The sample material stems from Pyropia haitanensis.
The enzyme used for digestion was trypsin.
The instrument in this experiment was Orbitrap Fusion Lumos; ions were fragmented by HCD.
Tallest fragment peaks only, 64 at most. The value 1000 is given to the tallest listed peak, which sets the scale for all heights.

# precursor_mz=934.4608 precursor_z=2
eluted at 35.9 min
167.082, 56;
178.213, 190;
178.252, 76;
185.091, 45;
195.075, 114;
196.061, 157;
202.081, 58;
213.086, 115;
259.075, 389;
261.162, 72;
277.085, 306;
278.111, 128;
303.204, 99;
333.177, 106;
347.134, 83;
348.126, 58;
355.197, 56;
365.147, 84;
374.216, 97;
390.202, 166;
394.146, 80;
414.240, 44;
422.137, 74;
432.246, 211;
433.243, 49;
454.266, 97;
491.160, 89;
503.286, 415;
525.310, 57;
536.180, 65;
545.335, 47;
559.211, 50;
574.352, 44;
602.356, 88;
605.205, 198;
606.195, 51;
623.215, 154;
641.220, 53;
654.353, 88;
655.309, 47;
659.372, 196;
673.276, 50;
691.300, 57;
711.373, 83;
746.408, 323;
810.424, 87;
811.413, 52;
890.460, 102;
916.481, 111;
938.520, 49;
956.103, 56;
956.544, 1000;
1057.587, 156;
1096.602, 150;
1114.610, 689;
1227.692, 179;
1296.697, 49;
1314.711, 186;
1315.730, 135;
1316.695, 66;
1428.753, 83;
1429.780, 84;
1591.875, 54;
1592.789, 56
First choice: EM[Oxidation]YNSLGTPISGVAEGVK (confident)
PTMs: oxidation on M2 | Calculated mass: 1866.9033 Da | Precursor mass error: +2.0 ppm | Share of listed intensity explained: 66% | Cleavages seen: 13 of 17 | Precursor neutral mass: 1866.907 Da
Assigned peaks:
* 956.544 = y(10)
* 1114.610 = y(12)
* 503.286 = y(5)
* 259.075 = b(2)-H2O
* 746.408 = y(8)
* 277.085 = b(2)
* 432.246 = y(4)
* 659.372 = y(7)
* 1314.711 = y(14)
* 1227.692 = y(13)
* 1057.587 = y(11)
* 623.215 = b(5)-H2O
* 1096.602 = y(12)-H2O
* 278.111 = int YN
* 213.086 = b(2)-CH4SO
* 303.204 = y(3)
* 454.266 = int PISGV
* 602.356 = y(6)
* 365.147 = int YNS
* 347.134 = int YNS-H2O
* 1428.753 = y(15)
* 422.137 = b(3)-H2O
* 536.180 = b(4)-H2O
* 202.081 = int NS
* 355.197 = int PISG
* 641.220 = b(5)
* 1296.697 = y(14)-H2O
* 938.520 = y(10)-H2O
* 414.240 = y(4)-H2O